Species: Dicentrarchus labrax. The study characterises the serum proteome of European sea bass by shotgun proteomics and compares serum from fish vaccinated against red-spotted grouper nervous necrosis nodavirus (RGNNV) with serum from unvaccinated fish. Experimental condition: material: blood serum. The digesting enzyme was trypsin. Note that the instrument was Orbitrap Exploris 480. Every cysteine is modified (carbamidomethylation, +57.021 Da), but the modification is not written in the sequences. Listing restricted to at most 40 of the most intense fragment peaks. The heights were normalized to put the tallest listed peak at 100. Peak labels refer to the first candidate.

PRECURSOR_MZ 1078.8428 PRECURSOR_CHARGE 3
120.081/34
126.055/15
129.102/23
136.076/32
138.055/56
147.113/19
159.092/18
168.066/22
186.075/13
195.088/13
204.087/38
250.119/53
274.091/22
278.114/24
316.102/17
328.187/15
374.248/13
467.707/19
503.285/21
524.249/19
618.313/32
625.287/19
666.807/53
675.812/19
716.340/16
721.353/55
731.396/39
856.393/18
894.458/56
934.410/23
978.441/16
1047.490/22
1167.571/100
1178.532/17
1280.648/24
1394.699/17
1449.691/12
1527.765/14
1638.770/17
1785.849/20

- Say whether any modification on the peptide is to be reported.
  No, none to report.

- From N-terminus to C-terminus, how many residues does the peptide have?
  It has 26 residues.

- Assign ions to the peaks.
  imm F 120.081
y1-H2O 129.102
imm Y 136.076
y1 147.113
imm W 159.092
a2 250.119
b2 278.114
b7++ 467.707
y4 503.285
b8++ 524.249
y5 618.313
b10++ 625.287
b11-H2O++ 666.807
b11++ 675.812
b12-H2O++ 716.340
y6 731.396
b14++ 856.393
y7 894.458
b7 934.410
b8 1047.490
y9 1167.571
b9 1178.532
y10 1280.648
y11 1394.699
b12 1449.691
y13 1638.770
y14 1785.849

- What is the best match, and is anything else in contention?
  NYDKEFHLMATVFDENLSWYLDENIK - 0.99